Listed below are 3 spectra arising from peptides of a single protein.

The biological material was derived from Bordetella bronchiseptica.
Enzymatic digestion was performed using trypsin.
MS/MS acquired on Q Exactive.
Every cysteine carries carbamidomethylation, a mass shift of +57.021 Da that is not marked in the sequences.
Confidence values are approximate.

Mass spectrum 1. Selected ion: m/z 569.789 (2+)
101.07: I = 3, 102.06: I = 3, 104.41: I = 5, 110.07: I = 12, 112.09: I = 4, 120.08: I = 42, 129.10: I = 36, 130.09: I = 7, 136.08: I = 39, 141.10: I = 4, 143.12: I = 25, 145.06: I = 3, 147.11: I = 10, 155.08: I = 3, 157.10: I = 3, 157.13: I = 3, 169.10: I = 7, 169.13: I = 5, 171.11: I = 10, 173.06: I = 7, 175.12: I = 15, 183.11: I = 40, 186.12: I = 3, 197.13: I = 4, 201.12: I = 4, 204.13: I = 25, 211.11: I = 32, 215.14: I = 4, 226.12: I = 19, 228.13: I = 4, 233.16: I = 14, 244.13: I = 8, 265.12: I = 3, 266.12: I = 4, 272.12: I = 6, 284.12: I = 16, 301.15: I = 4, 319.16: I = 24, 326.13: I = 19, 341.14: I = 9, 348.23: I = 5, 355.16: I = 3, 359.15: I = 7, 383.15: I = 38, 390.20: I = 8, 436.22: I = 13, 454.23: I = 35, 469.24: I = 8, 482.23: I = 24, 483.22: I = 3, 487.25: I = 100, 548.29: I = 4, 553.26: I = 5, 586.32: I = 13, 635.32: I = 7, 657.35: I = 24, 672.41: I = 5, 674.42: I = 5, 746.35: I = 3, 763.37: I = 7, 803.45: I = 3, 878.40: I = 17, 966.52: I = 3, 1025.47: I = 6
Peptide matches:
#1 [Gln->pyro-Glu]-QVDGVAVPADGK: 0.99
Labelled peaks: y5 at 487.25 | a2 at 183.11 | b4 at 383.15 | y1-H2O at 129.10 | a5 at 454.23 | b2 at 211.11 | VA-CO internal at 143.12 | y2 at 204.13 | y7 at 657.35 | y3 at 319.16 | b5 at 482.23 | b3 at 326.13 | PAD internal at 284.12 | y6 at 586.32 | VA internal at 171.11 | y1 at 147.11 | PADG internal at 341.14 | y4 at 390.20 | y5-H2O at 469.24 | PA internal at 169.10 | y1-NH3 at 130.09 | DG internal at 173.06 | VDG internal at 272.12 | b6 at 553.26 | VP-CO internal at 169.13 | PA-CO internal at 141.10 | VP internal at 197.13 | y3-H2O at 301.15 | GVA internal at 228.13 | GV internal at 157.10 | y2-H2O at 186.12 | imm(Q) at 101.07 | DG-CO internal at 145.06 | a4 at 355.16

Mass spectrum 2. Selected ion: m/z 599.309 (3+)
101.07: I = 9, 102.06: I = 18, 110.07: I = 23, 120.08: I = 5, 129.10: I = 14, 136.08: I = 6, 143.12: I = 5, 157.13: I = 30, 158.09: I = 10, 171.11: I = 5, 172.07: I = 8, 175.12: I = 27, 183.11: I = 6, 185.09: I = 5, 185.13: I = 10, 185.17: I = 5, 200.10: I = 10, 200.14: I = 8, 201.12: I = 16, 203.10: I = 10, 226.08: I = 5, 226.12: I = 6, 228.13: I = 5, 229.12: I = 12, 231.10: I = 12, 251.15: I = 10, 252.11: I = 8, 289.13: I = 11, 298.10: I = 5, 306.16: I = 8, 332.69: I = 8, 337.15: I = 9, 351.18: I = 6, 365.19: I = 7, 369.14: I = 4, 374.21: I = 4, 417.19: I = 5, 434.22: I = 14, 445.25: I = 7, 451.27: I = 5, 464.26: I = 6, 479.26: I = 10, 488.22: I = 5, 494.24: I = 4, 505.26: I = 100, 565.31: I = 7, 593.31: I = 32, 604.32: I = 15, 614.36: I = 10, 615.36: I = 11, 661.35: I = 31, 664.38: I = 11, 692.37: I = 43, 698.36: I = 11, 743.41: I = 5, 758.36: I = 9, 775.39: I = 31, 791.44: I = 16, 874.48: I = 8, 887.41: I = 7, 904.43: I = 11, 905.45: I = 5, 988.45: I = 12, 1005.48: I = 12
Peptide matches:
#1 VELHNVVTENGVAQMR: 0.99
Labelled peaks: y4 at 505.26 | b6 at 692.37 | b5 at 593.31 | y7 at 775.39 | y6 at 661.35 | y1 at 175.12 | imm(H) at 110.07 | imm(E) at 102.06 | b7 at 791.44 | a2 at 201.12 | y5 at 604.32 | y3 at 434.22 | b2 at 229.12 | TE internal at 231.10 | y9 at 1005.48 | y9-NH3 at 988.45 | y2-NH3 at 289.13 | a6 at 664.38 | y8 at 904.43 | TE-CO internal at 203.10 | AQ internal at 200.10 | y1-NH3 at 158.09 | b4 at 479.26 | LH internal at 251.15 | y7-NH3 at 758.36 | imm(Q) at 101.07 | HN internal at 252.11 | NG internal at 172.07 | b8-H2O at 874.48 | y2 at 306.16 | y8-NH3 at 887.41 | a5 at 565.31 | LHN internal at 365.19 | HNV internal at 351.18 | LHNV internal at 464.26 | y3-NH3 at 417.19 | a4 at 451.27 | GVA internal at 228.13 | VA internal at 171.11 | VA-CO internal at 143.12 | y9-H2O 2+ at 494.24

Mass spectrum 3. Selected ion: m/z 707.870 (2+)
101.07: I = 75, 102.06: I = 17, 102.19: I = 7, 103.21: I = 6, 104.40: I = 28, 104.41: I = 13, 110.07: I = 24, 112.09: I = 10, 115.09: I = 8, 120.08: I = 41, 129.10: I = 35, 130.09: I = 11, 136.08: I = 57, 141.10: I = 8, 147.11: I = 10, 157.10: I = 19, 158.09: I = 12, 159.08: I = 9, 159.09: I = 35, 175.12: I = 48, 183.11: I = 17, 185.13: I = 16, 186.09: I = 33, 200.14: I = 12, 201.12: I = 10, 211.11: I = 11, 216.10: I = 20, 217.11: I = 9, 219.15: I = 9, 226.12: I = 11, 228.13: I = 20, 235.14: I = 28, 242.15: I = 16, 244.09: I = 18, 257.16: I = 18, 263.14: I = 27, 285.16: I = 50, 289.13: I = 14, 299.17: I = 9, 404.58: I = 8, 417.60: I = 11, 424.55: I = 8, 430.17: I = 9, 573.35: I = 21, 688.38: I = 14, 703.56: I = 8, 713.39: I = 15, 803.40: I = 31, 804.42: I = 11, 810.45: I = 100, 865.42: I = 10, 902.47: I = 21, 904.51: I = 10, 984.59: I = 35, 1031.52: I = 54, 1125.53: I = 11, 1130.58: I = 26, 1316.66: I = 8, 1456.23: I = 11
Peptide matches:
#1 VGQVEVDDLWVR: 0.99
Labelled peaks: imm(Q) at 101.07 | y8 at 1031.52 | b3 at 285.16 | y1 at 175.12 | a2 at 129.10 | imm(W) at 159.09 | y6 at 803.40 | y9 at 1130.58 | y4 at 573.35 | y7 at 902.47 | b2 at 157.10 | a3 at 257.16 | imm(E) at 102.06 | y5 at 688.38 | y1-NH3 at 158.09 | imm(R-NH3) at 112.09

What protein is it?
PF04314 family protein (L490_5089, A0ABR4RFT4).

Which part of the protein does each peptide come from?
VGQVEVDDLWVR (27-38), VELHNVVTENGVAQMR (74-89), QVDGVAVPADGK (90-101).

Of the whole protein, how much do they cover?
That is 40 of 163 residues, so 25%.